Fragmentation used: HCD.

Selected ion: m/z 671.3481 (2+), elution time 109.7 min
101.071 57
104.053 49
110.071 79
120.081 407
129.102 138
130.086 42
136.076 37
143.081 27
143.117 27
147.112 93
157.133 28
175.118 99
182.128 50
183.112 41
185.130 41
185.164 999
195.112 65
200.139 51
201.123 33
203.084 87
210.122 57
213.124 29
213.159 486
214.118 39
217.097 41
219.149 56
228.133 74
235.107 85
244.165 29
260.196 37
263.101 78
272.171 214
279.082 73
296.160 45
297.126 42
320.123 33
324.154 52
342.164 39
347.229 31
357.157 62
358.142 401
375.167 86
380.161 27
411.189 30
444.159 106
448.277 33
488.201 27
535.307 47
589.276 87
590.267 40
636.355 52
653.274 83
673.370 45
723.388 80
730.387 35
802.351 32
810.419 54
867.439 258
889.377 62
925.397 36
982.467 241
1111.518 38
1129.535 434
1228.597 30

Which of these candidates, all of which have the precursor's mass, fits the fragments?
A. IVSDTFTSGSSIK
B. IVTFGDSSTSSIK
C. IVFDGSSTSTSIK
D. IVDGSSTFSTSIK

C. Number of matched b and y ions: 6 for A, 7 for B, 13 for C and 8 for D.

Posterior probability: 99%
Fragment matches: 147.112 [y1]; 260.196 [y2]; 347.229 [y3]; 448.277 [y4]; 535.307 [y5]; 636.355 [y6]; 723.388 [y7]; 810.419 [y8]; 867.439 [y9]; 982.467 [y10]; 1129.535 [y11]; 1228.597 [y12]; 213.159 [b2]; 129.102 [y1-H2O]; 130.086 [y1-NH3]; 1111.518 [y11-H2O]; 185.164 [a2]; 183.112 [internal-SI-H2O]; 201.123 [internal-SI]; 235.107 [internal-FD-CO]; 263.101 [internal-FD]; 320.123 [internal-FDG]; 120.081 [Imm-F]